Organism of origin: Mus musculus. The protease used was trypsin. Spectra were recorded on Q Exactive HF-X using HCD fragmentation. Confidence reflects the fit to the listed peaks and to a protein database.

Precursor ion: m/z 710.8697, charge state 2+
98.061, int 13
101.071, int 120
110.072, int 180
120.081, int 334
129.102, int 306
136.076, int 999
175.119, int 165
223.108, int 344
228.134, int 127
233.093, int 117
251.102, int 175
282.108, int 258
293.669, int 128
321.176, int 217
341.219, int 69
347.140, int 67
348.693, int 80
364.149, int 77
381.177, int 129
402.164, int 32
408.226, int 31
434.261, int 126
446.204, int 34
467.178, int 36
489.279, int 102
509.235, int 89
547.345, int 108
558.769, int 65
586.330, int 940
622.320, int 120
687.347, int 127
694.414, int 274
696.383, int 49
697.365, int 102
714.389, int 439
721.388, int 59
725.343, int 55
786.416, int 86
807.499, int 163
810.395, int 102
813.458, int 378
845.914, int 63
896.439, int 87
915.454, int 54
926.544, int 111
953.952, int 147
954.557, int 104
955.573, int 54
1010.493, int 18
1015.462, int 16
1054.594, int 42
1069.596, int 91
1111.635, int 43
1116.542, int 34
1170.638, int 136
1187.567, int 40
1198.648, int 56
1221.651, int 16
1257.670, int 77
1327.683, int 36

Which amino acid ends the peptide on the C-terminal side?
Lysine (K).

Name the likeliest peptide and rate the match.
  YSTDFIFLLSSK (near certain, 99%)

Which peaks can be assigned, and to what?
  321.176 y3
  434.261 y4
  547.345 y5
  694.414 y6
  807.499 y7
  954.557 y8
  1069.596 y9
  1170.638 y10
  1257.670 y11
  251.102 b2
  467.178 b4
  129.102 y1-H2O
  233.093 b2-H2O
  223.108 a2
  364.149 int(TDF)
  408.226 int(FIF)
  120.081 F immonium
  136.076 Y immonium

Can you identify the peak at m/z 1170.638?
Peak m/z 1170.638 -> y10: the last 10 residues (TDFIFLLSSK), charge 1+.

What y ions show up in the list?
y3, y4, y5, y6, y7, y8, y9, y10 and y11.